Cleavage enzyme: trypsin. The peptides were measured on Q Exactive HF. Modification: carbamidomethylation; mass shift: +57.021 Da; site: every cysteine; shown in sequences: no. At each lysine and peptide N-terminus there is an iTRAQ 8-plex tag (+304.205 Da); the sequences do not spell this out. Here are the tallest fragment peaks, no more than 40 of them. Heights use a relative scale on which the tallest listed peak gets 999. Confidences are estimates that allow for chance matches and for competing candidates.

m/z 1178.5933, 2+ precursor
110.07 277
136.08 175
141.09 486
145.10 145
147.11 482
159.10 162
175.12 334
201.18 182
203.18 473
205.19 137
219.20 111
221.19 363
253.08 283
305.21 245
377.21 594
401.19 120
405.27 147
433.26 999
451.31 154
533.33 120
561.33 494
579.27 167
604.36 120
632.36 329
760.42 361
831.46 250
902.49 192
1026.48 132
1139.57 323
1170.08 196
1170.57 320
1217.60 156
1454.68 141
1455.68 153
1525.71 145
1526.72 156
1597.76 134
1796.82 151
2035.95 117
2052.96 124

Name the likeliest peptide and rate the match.
QQAQAAAEDINSFVSDTTR - secure, 99%

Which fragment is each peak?
175.12 -> y1, 377.21 -> y3, 579.27 -> y5, 1026.48 -> y9, 1139.57 -> y10, 1454.68 -> y13, 1525.71 -> y14, 433.26 -> b1, 561.33 -> b2, 632.36 -> b3, 760.42 -> b4, 831.46 -> b5, 902.49 -> b6, 1217.60 -> b9, 405.27 -> a1, 533.33 -> a2, 604.36 -> a3, 1170.08 -> precursor-NH3 2+, 1170.57 -> precursor-NH3 2+ isotope, 1455.68 -> y13 isotope, 1526.72 -> y14 isotope

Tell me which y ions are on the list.
y1, y3, y5, y9, y10, y13 and y14.

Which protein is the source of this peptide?
Putative serine proteinase inhibitor (C7M84_019181, A0A3R7SIW3), residues 163 to 181.

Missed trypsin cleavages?
The peptide contains none.

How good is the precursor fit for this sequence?
Using the theoretical m/z of 1178.5877, one obtains an error of +4.7 ppm.